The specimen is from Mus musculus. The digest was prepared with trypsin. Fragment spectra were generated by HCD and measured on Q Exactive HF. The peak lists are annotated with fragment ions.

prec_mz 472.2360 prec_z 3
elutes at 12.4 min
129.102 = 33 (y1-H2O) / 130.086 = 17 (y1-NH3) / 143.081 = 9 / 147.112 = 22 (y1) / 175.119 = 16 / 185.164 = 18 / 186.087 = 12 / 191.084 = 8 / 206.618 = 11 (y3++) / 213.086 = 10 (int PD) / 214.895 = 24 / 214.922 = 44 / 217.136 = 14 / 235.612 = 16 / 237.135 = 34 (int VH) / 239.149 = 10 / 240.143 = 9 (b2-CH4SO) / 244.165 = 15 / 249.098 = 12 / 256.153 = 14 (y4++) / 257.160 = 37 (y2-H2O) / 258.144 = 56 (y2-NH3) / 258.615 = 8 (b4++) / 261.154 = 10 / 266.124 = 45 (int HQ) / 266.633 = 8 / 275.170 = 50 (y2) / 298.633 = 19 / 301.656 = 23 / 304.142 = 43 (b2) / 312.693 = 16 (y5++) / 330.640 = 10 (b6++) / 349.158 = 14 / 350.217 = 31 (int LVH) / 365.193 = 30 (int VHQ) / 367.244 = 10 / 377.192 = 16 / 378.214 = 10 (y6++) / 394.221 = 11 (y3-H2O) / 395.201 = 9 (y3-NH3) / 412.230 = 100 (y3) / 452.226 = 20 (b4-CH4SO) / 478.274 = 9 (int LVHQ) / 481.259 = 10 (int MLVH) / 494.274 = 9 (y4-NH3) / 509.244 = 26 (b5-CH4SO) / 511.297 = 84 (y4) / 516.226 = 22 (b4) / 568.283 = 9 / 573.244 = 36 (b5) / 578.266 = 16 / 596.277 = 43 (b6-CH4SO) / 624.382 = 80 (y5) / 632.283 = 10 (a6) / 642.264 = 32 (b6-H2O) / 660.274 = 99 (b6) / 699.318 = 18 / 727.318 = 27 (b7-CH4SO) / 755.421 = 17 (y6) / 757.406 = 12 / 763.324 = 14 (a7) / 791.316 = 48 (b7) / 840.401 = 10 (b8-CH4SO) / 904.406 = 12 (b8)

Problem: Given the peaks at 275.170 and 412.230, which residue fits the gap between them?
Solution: For a gap of 137.060, the match is histidine (H), with residue mass 137.059.

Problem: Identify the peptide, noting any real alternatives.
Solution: RM(+15.99)PDGSMLVHQK, confident

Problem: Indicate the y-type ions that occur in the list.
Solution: y1, y2, y3, y4, y5 and y6.

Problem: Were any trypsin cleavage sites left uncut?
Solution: missed=1; after R1.

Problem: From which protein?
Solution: Mucin-2 (Fcgbp, E9Q9C6), residues 2510 to 2521 (shared; other genes: 1).